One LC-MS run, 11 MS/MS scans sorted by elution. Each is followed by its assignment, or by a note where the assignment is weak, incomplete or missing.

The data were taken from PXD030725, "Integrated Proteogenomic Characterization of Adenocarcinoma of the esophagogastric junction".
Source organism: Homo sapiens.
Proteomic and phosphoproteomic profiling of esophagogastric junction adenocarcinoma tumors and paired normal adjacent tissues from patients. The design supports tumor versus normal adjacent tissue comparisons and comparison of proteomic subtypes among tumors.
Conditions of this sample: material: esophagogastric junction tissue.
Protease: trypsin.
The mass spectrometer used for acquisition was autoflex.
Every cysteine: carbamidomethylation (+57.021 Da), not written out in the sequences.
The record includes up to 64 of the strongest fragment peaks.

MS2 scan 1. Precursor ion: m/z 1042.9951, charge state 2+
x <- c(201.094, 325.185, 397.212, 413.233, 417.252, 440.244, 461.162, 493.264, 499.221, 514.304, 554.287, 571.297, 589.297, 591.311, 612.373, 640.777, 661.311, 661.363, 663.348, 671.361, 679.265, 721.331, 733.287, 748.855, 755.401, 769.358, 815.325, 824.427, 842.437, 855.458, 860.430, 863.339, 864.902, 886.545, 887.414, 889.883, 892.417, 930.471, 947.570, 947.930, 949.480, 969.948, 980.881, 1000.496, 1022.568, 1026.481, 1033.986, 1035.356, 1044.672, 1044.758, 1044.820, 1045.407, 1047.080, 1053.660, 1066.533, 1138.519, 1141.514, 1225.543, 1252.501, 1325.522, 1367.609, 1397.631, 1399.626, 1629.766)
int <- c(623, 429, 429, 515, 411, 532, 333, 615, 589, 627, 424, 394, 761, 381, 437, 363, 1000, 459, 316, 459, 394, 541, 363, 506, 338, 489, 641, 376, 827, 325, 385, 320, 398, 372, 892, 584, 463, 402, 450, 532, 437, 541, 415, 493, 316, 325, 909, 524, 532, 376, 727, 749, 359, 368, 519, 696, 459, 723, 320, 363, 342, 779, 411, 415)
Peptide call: STIGVMVTASHNPEEDNGVK
Certainty: good
Could also be: none
From protein: Phosphoacetylglucosamine mutase (PGM3, O95394) | Taxon: Homo sapiens | Neutral mass: 2083.976 Da
Peak annotations: 417.252 -> y4; 440.244 -> b5-18; 571.297 -> b6-18; 589.297 -> b6; 661.311 -> y6; 748.855 -> y14(2+); 842.437 -> b9-18; 887.414 -> y8; 892.417 -> y17(2+); 969.948 -> b19(2+); 1033.986 -> p-18(2+); 1066.533 -> b11-18; 1138.519 -> y10; 1225.543 -> y11; 1397.631 -> y13

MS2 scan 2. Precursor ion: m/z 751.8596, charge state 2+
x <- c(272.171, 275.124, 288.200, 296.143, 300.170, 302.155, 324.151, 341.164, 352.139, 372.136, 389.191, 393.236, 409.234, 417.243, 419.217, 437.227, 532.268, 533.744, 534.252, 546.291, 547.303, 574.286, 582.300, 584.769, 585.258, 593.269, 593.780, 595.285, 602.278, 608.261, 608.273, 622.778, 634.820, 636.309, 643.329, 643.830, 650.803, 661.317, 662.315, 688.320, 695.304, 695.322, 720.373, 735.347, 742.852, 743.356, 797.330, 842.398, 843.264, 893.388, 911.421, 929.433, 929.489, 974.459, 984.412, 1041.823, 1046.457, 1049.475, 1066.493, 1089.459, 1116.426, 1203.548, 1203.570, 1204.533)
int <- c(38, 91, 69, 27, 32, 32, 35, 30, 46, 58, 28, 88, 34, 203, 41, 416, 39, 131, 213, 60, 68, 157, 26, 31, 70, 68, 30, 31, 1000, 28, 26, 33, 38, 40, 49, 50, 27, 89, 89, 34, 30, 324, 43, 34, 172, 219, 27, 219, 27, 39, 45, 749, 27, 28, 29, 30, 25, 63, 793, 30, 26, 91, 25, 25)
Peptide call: RM[Oxidation]KWHSEDEIR
Certainty: good
Could also be: none
From protein: Nuclear RNA export factor 2 (NXF2, Q9GZY0) | Taxon: Homo sapiens | Neutral mass: 1501.705 Da
Peak annotations: 288.200 -> y2; 417.243 -> y3; 532.268 -> y4; 608.261 -> b9(2+); 661.317 -> y5; 742.852 -> p-18(2+); 743.356 -> p-17(2+); 842.398 -> b6

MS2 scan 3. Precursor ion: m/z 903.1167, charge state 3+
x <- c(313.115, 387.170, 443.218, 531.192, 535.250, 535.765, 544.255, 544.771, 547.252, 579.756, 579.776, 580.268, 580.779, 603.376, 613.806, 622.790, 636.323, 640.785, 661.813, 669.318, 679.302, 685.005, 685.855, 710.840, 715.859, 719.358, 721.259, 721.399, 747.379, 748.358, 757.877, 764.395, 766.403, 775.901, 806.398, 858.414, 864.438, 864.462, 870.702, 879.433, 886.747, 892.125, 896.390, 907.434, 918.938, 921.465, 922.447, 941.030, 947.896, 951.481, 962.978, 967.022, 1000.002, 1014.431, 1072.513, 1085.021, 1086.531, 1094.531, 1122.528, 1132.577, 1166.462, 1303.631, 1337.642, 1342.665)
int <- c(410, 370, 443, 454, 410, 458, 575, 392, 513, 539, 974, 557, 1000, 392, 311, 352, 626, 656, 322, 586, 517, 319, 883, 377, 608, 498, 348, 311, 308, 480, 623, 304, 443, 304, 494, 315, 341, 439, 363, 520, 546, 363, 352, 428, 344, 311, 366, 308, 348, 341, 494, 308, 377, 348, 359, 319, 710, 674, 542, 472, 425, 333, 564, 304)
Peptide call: HQTLGQTGTYALVGSNQSLTEICTK
Certainty: good
Could also be: none
From protein: Protein furry homolog (FRY, Q5TBA9) | Taxon: Homo sapiens | Neutral mass: 2706.328 Da
Peak annotations: 535.250 -> b10-18(2+); 544.255 -> b10(2+); 579.776 -> b11(2+); 636.323 -> b12(2+); 669.318 -> y12(2+); 685.855 -> b13(2+); 757.877 -> b15(2+); 766.403 -> y14-18(2+); 806.398 -> b16-17(2+); 864.438 -> y7; 907.434 -> b9-17; 922.447 -> b18(2+); 951.481 -> y8; 962.978 -> y18-17(2+); 1085.021 -> b21-18(2+); 1337.642 -> y12

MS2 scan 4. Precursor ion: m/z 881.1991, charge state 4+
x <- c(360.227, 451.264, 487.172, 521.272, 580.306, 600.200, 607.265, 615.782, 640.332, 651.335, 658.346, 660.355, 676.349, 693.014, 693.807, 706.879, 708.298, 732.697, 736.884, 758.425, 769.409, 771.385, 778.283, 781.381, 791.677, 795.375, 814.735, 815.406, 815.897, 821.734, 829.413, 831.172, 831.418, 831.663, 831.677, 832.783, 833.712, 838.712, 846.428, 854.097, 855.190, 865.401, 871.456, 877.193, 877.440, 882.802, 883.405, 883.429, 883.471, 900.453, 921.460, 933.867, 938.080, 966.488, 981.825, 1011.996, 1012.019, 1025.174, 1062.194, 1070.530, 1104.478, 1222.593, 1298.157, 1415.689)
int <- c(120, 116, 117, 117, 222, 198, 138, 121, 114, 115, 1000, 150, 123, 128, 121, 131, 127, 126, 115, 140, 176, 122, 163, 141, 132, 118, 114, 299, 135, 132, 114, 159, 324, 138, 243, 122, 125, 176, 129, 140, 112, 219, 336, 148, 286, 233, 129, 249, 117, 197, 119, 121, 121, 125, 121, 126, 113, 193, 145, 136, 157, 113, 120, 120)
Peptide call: SLHLEASLDKELYYHGEPLNVNVHVTNNSTK
Certainty: good
Could also be: none
From protein: Beta-arrestin-2 (ARRB2, P32121) | Taxon: Homo sapiens | Neutral mass: 3520.767 Da
Peak annotations: 451.264 -> b4; 580.306 -> b5; 651.335 -> b6; 732.697 -> b19(3+); 883.429 -> y8-17; 900.453 -> y8; 921.460 -> y17-18(2+); 966.488 -> b9; 1011.996 -> y18(2+); 1025.174 -> b27(3+); 1062.194 -> y28(3+)

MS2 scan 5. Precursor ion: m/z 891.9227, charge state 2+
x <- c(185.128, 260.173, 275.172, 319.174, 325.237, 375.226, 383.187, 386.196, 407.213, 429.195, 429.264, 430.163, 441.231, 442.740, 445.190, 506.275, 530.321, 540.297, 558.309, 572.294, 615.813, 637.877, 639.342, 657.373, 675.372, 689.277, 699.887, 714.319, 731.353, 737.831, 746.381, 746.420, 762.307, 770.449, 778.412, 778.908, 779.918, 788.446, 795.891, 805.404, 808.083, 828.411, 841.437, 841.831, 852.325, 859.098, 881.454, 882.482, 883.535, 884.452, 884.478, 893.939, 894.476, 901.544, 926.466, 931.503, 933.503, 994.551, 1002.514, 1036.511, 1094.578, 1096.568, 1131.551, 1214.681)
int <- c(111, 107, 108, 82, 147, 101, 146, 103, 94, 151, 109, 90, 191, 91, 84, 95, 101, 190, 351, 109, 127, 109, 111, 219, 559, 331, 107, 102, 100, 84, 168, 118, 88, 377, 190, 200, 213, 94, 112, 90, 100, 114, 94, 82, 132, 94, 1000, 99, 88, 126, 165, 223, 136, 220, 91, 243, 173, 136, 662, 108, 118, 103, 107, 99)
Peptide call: AELDEMYGQQIVQMK
Certainty: good
Could also be: none
From protein: A-kinase anchor protein 9 (AKAP9, Q99996) | Taxon: Homo sapiens | Neutral mass: 1781.831 Da
Peak annotations: 429.195 -> b4; 689.277 -> b6; 746.420 -> y6; 931.503 -> y8; 1094.578 -> y9

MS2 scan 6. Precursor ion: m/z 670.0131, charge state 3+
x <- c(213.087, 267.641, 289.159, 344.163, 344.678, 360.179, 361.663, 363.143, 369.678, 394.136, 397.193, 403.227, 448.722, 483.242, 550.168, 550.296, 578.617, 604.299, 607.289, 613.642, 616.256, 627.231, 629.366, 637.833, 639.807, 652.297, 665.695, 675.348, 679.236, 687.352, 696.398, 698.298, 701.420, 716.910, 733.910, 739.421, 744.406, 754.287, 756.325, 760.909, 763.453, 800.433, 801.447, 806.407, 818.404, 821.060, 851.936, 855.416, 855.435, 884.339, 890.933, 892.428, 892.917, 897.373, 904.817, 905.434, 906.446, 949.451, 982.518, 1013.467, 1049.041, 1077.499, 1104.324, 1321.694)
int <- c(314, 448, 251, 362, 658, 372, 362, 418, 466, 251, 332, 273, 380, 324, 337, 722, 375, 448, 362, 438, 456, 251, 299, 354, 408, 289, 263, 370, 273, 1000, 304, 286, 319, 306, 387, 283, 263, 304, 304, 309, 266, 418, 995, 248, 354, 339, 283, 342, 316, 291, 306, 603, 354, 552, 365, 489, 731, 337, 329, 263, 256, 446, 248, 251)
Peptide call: VVSSDHEAVNGILHFIDR
Certainty: good
Could also be: none
From protein: Stabilin-1 (STAB1, Q9NY15) | Taxon: Homo sapiens | Neutral mass: 2007.017 Da
Peak annotations: 403.227 -> y3; 550.296 -> y4; 607.289 -> b6-18; 687.352 -> y5; 760.909 -> y13(2+); 800.433 -> y6; 818.404 -> y14(2+); 905.434 -> y16(2+); 906.446 -> b9-18; 1077.499 -> b11-18; 1321.694 -> b13

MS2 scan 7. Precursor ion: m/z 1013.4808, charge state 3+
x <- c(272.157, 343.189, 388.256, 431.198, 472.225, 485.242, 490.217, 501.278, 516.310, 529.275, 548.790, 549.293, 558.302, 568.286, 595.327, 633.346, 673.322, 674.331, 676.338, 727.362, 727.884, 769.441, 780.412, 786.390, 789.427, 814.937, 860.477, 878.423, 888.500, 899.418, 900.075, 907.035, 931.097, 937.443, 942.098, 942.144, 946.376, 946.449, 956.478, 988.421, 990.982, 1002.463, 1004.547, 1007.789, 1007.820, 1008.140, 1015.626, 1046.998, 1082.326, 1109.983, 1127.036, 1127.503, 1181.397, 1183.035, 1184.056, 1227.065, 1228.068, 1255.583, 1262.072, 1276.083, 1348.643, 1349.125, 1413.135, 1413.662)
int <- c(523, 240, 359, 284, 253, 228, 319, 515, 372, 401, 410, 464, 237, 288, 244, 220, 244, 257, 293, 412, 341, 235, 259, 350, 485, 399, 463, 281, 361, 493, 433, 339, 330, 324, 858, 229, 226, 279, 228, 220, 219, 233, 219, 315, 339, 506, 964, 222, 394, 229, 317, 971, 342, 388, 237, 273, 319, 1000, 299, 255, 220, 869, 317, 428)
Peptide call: TLGAWGSLCNSHWDIEDAHVLCQQLK
Certainty: good
Could also be: none
From protein: Scavenger receptor cysteine-rich type 1 protein M130 (CD163, Q86VB7) | Taxon: Homo sapiens | Neutral mass: 3037.421 Da
Peak annotations: 272.157 -> b3; 388.256 -> y3; 501.278 -> a5; 516.310 -> y4; 529.275 -> b5; 548.790 -> y9(2+); 549.293 -> y9(2+) M+1; 568.286 -> b6-18; 673.322 -> b7; 676.338 -> y5; 789.427 -> y6; 888.500 -> y7; 937.443 -> y15-18(2+); 942.098 -> y24(3+); 946.449 -> b9; 1007.789 -> p-17(3+); 1046.998 -> y17(2+); 1227.065 -> y20(2+); 1255.583 -> y21(2+); 1262.072 -> b22(2+); 1348.643 -> y22(2+)

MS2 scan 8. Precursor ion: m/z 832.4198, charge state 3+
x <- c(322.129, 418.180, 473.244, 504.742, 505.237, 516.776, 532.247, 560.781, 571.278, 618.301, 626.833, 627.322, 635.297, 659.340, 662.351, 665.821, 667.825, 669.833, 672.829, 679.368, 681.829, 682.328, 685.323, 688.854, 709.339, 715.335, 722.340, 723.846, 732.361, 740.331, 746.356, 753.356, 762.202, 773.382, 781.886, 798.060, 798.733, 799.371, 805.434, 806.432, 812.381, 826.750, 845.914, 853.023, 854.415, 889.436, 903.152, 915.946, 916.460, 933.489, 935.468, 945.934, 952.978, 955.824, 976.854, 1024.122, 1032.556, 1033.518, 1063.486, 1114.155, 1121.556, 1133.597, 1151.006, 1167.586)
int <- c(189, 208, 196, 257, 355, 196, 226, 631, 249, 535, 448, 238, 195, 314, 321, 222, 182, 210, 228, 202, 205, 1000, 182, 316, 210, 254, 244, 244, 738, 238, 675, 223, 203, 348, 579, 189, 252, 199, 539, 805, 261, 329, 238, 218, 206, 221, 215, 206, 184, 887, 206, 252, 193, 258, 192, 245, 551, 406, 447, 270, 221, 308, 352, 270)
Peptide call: KHFGEFFNLNQTVQSTIEDIK
Certainty: good
Could also be: none
From protein: Interferon-induced GTP-binding protein Mx2 (MX2, P20592) | Taxon: Homo sapiens | Neutral mass: 2494.238 Da
Peak annotations: 516.776 -> y9(2+); 560.781 -> b9(2+); 672.829 -> b11-18(2+); 681.829 -> b11(2+); 723.846 -> b12-17(2+); 732.361 -> b12(2+); 746.356 -> b6; 773.382 -> b13-17(2+); 781.886 -> b13(2+); 805.434 -> y7; 826.750 -> p-17(3+); 845.914 -> b14(2+); 889.436 -> b15(2+); 916.460 -> y8-17; 933.489 -> y8; 1032.556 -> y9; 1033.518 -> y18-17(2+); 1133.597 -> y10

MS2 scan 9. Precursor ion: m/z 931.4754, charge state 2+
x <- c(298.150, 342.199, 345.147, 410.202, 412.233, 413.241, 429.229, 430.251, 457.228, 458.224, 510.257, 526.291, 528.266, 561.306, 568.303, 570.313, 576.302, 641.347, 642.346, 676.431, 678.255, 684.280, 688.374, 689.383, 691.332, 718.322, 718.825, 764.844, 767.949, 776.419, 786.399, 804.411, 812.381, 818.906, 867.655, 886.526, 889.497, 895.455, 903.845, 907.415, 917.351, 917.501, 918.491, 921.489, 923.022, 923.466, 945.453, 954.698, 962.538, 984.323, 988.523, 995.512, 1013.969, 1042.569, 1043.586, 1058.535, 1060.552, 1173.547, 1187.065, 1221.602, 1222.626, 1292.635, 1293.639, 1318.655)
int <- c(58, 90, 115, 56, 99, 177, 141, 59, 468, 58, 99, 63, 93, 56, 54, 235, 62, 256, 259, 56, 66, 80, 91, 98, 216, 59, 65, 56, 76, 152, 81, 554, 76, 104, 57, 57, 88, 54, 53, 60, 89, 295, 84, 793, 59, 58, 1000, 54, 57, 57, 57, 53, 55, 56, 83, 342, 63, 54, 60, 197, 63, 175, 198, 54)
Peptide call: LDDLLAYLPSDDSSLPK
Certainty: good
Could also be: none
From protein: Conserved oligomeric Golgi complex subunit 1 (COG1, Q8WTW3) | Taxon: Homo sapiens | Neutral mass: 1860.936 Da
Peak annotations: 413.241 -> DLLA internal; 457.228 -> b4; 570.313 -> b5; 641.347 -> b6; 776.419 -> a7; 786.399 -> b7-18; 804.411 -> b7; 889.497 -> a8; 917.501 -> b8; 945.453 -> y9; 1058.535 -> y10; 1221.602 -> y11; 1292.635 -> y12; 1293.639 -> y12 M+1

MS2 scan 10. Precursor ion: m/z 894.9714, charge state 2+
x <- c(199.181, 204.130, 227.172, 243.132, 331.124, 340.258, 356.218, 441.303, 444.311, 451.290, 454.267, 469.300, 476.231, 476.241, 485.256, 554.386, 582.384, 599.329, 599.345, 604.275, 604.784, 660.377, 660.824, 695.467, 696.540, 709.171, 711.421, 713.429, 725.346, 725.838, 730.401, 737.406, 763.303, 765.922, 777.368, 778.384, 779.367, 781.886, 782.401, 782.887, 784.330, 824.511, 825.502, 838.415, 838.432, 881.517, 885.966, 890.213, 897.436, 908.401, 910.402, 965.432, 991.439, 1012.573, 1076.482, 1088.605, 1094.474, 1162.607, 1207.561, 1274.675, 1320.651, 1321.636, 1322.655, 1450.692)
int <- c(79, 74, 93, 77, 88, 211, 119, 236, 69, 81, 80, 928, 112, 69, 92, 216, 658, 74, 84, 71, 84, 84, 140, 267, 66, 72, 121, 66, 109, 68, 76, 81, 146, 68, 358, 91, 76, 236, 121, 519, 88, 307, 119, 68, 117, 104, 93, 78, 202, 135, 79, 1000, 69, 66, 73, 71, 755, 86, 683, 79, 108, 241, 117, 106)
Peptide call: IILEIIEGMCYLHGK
Certainty: firm
Could also be: none
From protein: Receptor-interacting serine/threonine-protein kinase 1 (RIPK1, Q13546) | Taxon: Homo sapiens | Neutral mass: 1787.928 Da
Peak annotations: 199.181 -> a2; 204.130 -> y2; 227.172 -> b2; 243.132 -> LE internal; 340.258 -> b3; 356.218 -> ILE internal; 441.303 -> a4; 451.290 -> b4-18; 469.300 -> b4; 485.256 -> EIIE internal; 554.386 -> a5; 582.384 -> b5; 604.275 -> y10(2+); 660.824 -> y11(2+); 695.467 -> b6; 725.346 -> y12(2+); 777.368 -> y6; 781.886 -> y13(2+); 824.511 -> b7; 838.432 -> y14(2+); 885.966 -> p-18(2+); 908.401 -> y7; 965.432 -> y8; 1012.573 -> b9; 1094.474 -> y9; 1207.561 -> y10; 1320.651 -> y11

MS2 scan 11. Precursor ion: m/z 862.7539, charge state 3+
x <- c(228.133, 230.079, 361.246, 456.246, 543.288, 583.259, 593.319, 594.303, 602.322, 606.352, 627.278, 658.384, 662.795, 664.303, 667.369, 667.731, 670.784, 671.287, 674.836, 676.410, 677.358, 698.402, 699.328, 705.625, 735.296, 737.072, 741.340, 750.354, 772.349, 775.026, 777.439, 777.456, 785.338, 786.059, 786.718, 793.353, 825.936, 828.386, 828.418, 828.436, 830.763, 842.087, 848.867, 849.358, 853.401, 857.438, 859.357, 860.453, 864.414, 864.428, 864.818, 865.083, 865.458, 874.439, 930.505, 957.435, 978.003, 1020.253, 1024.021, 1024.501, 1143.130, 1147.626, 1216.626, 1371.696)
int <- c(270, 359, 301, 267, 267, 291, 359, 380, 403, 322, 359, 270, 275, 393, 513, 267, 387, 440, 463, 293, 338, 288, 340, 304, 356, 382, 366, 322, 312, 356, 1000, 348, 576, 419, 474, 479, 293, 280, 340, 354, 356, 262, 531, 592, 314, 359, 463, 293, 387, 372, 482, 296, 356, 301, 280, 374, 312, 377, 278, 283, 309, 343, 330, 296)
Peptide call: VMYM[Oxidation]GEEHLFSVEQITAMLLTK
Certainty: tentative
Could also be: VM[Oxidation]YMGEEHLFSVEQITAMLLTK, speculative
From protein: Heat shock protein 105 kDa (HSPH1, Q92598) | Taxon: Homo sapiens | Neutral mass: 2585.240 Da
Peak annotations for the leading candidate: 361.246 -> y3; 627.278 -> b10(2+); 658.384 -> y6-18; 667.369 -> y12(2+); 670.784 -> b11(2+); 671.287 -> b11(2+) M+1; 676.410 -> y6; 777.456 -> y7; 786.059 -> y20(3+); 848.867 -> b14(2+); 930.505 -> y16(2+); 1147.626 -> y10